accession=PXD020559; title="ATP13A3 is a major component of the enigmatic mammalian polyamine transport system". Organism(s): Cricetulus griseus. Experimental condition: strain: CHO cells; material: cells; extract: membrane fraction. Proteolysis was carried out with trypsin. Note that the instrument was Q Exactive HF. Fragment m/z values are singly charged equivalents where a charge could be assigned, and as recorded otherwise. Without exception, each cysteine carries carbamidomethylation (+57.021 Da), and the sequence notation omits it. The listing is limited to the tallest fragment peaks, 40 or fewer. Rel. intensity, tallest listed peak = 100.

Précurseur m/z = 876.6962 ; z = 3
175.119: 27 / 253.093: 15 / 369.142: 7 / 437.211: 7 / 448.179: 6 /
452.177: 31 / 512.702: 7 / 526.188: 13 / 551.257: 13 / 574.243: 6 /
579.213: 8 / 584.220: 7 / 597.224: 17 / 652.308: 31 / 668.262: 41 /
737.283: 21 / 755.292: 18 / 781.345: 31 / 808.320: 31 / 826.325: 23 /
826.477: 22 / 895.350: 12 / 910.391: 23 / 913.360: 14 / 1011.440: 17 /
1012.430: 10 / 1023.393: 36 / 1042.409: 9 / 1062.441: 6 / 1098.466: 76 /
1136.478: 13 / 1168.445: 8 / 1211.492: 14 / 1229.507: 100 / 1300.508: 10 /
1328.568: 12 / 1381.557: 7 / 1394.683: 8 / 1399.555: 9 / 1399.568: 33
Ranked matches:
#1 HDSADAASASEGSNVMSTEETNFDR | near certain
Chemical formula: C103H158N32O47S | Precursor mass error: -0.4 ppm | Bonds covered: 18 of 24 | Source protein: Coiled-coil domain-containing protein 132 (Vps50, G3GXH9)
Ion assignments:
1229.507	y10
1098.466	y9
668.262	b7
1399.568	b15
808.320	b9-H2O
652.308	y5
781.345	y6
175.119	y1
826.325	b9
910.391	y7
737.283	b8-H2O
755.292	b8
1011.440	y8
597.224	b6
253.093	b2
1211.492	y10-H2O
913.360	b10
1136.478	y22-NH3^2+
551.257	y4
526.188	b5
895.350	b10-H2O
1328.568	y11
1300.508	b14
1042.409	b11
1168.445	b13-H2O
579.213	b6-H2O
437.211	y3
1381.557	b15-H2O
512.702	b11-H2O^2+
369.142	b8-H2O^2+
448.179	b10-H2O^2+